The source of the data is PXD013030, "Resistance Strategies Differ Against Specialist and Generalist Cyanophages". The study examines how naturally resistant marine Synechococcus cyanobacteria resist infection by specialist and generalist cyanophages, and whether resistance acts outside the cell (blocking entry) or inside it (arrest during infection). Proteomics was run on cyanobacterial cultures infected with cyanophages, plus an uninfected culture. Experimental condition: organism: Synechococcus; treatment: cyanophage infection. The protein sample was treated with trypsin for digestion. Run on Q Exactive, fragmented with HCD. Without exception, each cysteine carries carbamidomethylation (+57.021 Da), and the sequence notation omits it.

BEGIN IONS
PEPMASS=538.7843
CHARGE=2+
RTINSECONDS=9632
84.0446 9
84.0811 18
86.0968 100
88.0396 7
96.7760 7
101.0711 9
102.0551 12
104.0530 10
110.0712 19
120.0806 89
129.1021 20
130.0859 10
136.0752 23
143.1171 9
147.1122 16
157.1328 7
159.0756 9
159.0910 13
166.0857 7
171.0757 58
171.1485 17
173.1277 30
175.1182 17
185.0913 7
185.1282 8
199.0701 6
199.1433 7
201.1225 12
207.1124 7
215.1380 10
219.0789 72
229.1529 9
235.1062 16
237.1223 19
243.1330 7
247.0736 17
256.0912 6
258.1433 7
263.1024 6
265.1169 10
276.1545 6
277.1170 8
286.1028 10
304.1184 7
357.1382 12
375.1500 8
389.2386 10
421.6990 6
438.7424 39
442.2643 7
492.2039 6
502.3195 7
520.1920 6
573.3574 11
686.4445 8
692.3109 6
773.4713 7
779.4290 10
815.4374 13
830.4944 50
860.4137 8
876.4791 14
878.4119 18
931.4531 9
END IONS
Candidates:
#1 DMGSLALIEK | 99%
Mods: none | Formula: C46H81N11O16S | Monoisotopic mass: 1075.5583 Da | Mass error: -4.0 ppm | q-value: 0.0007 | Precursor neutral mass: 1075.554 Da | Cleavage: one end was not made by the enzyme
Identified fragments: y1 +K (147.11), y2 +E (276.15), y3 +I (389.24), y4 +L (502.32), y5 +A (573.36), y6 +L (686.44), y7 +S (773.47), y8 +G (830.49), b2 +DM (247.07), y1-H2O (129.10), y1-NH3 (130.09), y2-H2O (258.14), a1 (88.04), a2 (219.08), immonium E-H2O (84.04), immonium K-NH3 (84.08), immonium L/I (86.10), immonium E (102.06), immonium M (104.05)